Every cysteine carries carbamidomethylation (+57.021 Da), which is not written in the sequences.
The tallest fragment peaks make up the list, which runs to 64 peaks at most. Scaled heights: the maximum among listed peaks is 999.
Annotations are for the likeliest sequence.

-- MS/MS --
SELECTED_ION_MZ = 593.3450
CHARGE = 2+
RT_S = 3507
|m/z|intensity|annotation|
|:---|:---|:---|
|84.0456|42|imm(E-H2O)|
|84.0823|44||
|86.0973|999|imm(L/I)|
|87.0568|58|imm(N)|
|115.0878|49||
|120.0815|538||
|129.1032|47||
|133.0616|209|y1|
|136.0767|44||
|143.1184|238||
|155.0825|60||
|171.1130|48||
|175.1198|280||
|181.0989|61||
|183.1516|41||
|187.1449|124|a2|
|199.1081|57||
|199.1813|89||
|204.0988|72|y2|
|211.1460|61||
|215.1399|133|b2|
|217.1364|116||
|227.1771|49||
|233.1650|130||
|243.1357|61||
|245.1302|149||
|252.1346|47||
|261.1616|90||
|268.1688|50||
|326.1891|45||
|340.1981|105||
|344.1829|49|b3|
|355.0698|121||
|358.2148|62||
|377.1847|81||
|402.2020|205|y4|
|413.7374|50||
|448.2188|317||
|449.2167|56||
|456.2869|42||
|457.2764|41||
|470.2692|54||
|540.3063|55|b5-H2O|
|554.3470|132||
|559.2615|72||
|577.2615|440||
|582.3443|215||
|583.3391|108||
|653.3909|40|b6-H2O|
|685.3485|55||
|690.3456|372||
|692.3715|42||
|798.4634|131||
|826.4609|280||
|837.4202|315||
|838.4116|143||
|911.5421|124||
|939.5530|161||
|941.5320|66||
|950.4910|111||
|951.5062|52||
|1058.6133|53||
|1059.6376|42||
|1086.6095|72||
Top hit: TLETLLLPTAN
Estimated confidence: 70%
Other contenders: anything else (30%)
Observed mass: 1184.675 Da

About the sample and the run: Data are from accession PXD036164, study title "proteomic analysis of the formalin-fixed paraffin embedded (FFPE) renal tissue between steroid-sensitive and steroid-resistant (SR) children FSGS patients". The sample material stems from Homo sapiens. The protease used was trypsin. Instrument: Q Exactive HF, HCD.